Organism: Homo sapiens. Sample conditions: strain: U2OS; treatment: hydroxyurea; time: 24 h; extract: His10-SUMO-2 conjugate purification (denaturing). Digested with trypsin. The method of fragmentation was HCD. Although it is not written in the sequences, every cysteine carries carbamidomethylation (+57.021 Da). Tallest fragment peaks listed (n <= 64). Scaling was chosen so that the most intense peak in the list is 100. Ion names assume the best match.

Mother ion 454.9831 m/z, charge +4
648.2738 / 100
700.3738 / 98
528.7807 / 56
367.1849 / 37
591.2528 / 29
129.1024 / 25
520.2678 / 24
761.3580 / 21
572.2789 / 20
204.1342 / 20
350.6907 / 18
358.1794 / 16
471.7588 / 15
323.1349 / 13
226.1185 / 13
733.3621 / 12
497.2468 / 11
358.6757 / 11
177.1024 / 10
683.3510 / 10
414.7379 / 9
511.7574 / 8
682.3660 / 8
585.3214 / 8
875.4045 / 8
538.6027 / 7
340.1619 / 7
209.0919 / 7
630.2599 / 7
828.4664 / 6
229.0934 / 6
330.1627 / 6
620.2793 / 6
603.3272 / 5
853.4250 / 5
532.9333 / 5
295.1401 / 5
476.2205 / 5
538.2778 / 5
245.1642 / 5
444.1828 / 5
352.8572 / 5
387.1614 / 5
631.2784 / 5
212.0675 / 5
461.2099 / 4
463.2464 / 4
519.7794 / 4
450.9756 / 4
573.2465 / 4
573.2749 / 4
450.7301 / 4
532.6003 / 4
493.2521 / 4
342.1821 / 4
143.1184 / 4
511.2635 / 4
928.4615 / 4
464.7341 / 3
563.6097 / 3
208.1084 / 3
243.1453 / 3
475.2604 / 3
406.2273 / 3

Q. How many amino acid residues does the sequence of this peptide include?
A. Residue count: 16.

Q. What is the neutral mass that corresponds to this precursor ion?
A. The calculation (m/z − 1.00728) × 4 returns 1815.903 Da.

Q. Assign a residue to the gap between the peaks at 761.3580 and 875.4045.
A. They sit 114.0465 apart, and that matches asparagine (N) (residue mass 114.0429).

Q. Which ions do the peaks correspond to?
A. 129.10 y1-H2O | 177.10 a2 | 204.13 y2 | 226.12 internal-PQ | 229.09 internal-NN | 243.15 internal-NK | 342.18 y6-NH3(2+) | 350.69 y6(2+) | 352.86 y9(3+) | 387.16 internal-RDD | 406.23 y7-NH3(2+) | 414.74 y7(2+) | 444.18 internal-RDDG | 450.73 precursor-NH3(4+) | 463.25 y8-NH3(2+) | 471.76 y8(2+) | 475.26 y4 | 476.22 b4 | 497.25 internal-PQRD | 519.78 y9-H2O(2+) | 520.27 y9-NH3(2+) | 528.78 y9(2+) | 538.28 y14(3+) | 538.60 b14(3+) | 573.25 b5-H2O | 585.32 y10(2+) | 591.25 b5 | 603.33 y5 | 620.28 a6 | 630.26 b6-H2O | 648.27 b6 | 682.37 y6-H2O | 683.35 y6-NH3 | 700.37 y6 | 733.36 a7 | 761.36 b7 | 828.47 y7 | 875.40 b8

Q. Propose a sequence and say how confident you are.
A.
  GFRDDGLNNKPQRDGK - high, 99%

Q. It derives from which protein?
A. MAX gene-associated protein (MGA, Q8IWI9), residues 257 to 272.

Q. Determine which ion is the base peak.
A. The ion b6 accounts for m/z 648.2738: the first 6 residues (GFRDDG), charge 1+.